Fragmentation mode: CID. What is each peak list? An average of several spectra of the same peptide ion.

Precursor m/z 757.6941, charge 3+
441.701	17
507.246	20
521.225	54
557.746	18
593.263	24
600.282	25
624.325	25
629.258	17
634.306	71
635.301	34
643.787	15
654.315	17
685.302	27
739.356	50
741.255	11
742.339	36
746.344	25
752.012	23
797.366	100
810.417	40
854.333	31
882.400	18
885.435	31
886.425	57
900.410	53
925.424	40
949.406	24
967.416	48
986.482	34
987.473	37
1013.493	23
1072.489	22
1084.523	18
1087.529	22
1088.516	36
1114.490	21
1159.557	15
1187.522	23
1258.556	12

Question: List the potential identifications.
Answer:
1. EHAYQISALADFQYIDSSGR - 99%

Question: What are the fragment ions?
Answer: 441.701 (b8-H2O++), 507.246 (b9++), 521.225 (y5+), 600.282 (b11++), 629.258 (b5+), 634.306 (y6+), 635.301 (y6+ 13C), 742.339 (b6+), 752.012 (parent-NH3+++), 797.366 (y7+), 882.400 (b8-H2O+), 900.410 (b8+), 925.424 (y8+), 1013.493 (b9+), 1072.489 (y9+), 1084.523 (b10+), 1187.522 (y10+), 1258.556 (y11+)

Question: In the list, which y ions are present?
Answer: y5, y6, y7, y8, y9, y10 and y11.

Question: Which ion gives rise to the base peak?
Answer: The peak at m/z 797.366 comes from y7+, that is, the last 7 residues (YIDSSGR), charge 1+.